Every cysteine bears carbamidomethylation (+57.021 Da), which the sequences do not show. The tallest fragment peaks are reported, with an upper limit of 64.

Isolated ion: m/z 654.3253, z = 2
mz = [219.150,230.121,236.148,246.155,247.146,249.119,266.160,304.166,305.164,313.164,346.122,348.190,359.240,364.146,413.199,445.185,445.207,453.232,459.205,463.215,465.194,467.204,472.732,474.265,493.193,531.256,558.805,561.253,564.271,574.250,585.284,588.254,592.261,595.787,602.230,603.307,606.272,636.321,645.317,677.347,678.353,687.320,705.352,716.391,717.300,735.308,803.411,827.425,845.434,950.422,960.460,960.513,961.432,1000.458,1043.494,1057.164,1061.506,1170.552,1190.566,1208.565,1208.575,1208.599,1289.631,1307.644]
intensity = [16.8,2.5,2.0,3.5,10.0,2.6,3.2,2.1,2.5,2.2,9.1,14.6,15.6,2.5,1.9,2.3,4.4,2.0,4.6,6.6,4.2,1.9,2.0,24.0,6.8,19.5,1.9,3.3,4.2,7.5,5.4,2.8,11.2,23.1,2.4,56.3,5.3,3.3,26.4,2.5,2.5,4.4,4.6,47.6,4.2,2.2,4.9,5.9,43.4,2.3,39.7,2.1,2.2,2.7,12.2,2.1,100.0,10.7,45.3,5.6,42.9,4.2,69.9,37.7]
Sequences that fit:
  VFTDELEDLAR (prob. 99%)
PTMs: none | Chemical formula: C57H90N14O21 | Explained intensity: 77% | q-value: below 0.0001 | Protein: 3'-phosphate/5'-hydroxy nucleic acid ligase (Amuc_0909, B2UQK6) | Order not fixed by the main ion series: A10-R11
Ion assignments: {"219.150": "a2", "246.155": "y2", "247.146": "b2", "346.122": "int(TDE)", "348.190": "b3", "359.240": "y3", "364.146": "int(FTD)", "445.207": "b4-H2O", "459.205": "int(TDEL)", "463.215": "b4", "474.265": "y4", "493.193": "int(FTDE)", "531.256": "y9^2", "574.250": "b5-H2O", "592.261": "b5", "595.787": "y10-H2O^2", "603.307": "y5", "645.317": "precursor-H2O^2", "716.391": "y6", "827.425": "y7-H2O", "845.434": "y7", "960.460": "y8", "1043.494": "y9-H2O", "1061.506": "y9", "1190.566": "y10-H2O", "1208.575": "y10", "1307.644": "precursor"}

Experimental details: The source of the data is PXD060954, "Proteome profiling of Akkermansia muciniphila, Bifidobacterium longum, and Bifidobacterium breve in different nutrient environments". Sample: Akkermansia muciniphila ATCC BAA-835. Sample conditions: strain: ATCC BAA-835; treatment: monoculture; medium: BHI base medium; material: cell pellet; time: 24 h. The enzyme used for digestion was trypsin. MS/MS acquired on timsTOF Pro.